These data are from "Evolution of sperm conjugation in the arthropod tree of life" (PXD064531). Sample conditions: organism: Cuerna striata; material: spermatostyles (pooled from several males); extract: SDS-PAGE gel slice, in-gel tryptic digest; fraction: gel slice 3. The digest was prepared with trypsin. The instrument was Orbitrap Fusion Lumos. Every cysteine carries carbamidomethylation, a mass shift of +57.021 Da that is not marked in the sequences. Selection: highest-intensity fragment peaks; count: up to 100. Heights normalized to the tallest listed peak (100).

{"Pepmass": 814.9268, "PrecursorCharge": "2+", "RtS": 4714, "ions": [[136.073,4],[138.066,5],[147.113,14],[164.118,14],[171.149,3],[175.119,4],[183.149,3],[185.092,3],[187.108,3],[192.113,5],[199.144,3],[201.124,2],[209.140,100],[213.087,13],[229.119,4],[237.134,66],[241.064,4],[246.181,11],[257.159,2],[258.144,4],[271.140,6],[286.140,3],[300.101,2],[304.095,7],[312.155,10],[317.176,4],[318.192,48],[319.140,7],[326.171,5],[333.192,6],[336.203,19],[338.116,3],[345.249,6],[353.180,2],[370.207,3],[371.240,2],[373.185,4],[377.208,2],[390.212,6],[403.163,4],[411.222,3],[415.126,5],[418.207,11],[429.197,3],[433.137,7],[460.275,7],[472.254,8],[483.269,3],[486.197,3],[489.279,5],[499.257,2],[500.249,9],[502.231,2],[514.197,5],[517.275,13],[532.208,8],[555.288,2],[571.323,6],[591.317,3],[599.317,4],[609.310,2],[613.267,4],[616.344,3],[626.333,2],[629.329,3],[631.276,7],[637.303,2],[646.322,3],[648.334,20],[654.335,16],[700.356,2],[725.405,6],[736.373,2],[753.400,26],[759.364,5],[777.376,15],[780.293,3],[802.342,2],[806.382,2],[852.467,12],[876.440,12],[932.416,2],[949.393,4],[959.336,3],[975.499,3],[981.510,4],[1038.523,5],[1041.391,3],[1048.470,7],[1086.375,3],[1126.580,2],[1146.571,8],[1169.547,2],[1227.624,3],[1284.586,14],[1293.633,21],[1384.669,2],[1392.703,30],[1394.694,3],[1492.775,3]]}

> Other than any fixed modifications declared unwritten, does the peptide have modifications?
Modifications to report: none.

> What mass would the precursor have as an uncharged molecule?
Evaluating 2 × (m/z − 1.00728) gives 1627.839 Da.

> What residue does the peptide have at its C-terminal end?
K, that is, lysine.

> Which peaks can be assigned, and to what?
147.113 = y1 | 246.181 = y2 | 345.249 = y3 | 460.275 = y4 | 591.317 = y5 | 648.334 = y6 | 777.376 = y7 | 876.440 = y8 | 975.499 = y9 | 1146.571 = y11 | 1293.633 = y12 | 1392.703 = y13 | 237.134 = b2 | 336.203 = b3 | 483.269 = b4 | 654.335 = b6 | 753.400 = b7 | 377.208 = b7^2 | 852.467 = b8 | 981.510 = b9 | 1038.523 = b10 | 1169.547 = b11 | 1284.586 = b12 | 759.364 = y7-H2O | 318.192 = b3-H2O | 637.303 = b6-NH3 | 736.373 = b7-NH3 | 209.140 = a2 | 626.333 = a6 | 725.405 = a7 | 171.149 = int. VV-CO | 199.144 = int. VV | 201.124 = int. VE-CO | 229.119 = int. VE | 271.140 = int. GNV | 286.140 = int. VEG | 304.095 = int. GMD | 319.140 = int. FGN | 370.207 = int. GNVV | 403.163 = int. GMDV | 418.207 = int. VFGN | 433.137 = int. EGMD

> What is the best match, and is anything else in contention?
{"HVVFGNVVEGMDVVK": "almost certain, 99%"}